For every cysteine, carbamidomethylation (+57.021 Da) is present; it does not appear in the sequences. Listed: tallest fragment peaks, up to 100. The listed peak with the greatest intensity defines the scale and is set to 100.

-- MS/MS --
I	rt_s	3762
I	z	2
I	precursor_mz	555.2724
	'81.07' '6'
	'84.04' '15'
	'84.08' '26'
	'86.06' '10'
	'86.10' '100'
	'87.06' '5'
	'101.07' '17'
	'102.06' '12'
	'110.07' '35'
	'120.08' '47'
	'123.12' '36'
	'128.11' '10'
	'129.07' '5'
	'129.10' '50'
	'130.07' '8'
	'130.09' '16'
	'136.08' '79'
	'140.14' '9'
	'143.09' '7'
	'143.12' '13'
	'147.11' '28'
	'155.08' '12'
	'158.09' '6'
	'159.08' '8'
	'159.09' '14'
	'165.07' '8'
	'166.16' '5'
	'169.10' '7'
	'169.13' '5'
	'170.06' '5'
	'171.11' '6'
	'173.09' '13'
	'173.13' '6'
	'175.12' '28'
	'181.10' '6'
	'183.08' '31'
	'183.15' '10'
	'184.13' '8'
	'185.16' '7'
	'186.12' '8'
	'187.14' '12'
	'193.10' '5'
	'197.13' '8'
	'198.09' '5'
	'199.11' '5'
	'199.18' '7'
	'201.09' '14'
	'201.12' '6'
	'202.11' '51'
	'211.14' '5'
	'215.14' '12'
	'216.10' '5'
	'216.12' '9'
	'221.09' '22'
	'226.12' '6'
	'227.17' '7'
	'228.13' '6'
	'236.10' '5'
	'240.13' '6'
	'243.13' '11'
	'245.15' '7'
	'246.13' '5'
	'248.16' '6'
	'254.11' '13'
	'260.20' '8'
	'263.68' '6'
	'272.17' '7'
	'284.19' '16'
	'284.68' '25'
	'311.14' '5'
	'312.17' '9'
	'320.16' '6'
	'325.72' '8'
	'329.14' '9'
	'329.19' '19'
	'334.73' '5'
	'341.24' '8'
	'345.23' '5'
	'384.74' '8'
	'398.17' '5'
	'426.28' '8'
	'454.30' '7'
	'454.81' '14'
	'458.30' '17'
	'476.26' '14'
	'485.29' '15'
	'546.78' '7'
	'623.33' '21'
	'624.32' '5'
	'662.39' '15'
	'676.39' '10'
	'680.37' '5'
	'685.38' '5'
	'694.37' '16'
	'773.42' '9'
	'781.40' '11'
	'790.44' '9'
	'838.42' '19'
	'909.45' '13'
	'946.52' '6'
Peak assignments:
mz,ion
175.12,y1
329.19,y3
476.26,y4
623.33,y5
312.17,y5²⁺
694.37,y6
781.40,y7
838.42,y8
909.45,y9
201.09,b2
329.14,b4
158.09,y1-NH3
183.08,b2-H2O
254.11,b3-H2O
311.14,b4-H2O
398.17,b5-H2O
86.06,a1
173.09,a2
198.09,int(SAG-H2O)
216.10,int(SAG)
120.08,immonium F
Proposed peptides:
1. [Acetyl]-ASAGSAFFPGR - favoured

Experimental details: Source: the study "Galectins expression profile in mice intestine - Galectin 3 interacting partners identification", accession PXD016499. Species sampled: Mus musculus. The study asks whether glycolipid- and galectin-driven (GL-Lect) endocytosis operates in mouse intestinal enterocytes. Galectins in jejunum enterocyte lysates were enriched with lactose beads and identified by MS. His-tagged galectin-3 bound to jejunum (versus PBS alone) was pulled down with Ni-NTA to identify its binding partners. Sample conditions: strain: C57BL/6; material: jejunum enterocytes. Protease for the digest: trypsin. The peptide ions were fragmented by HCD.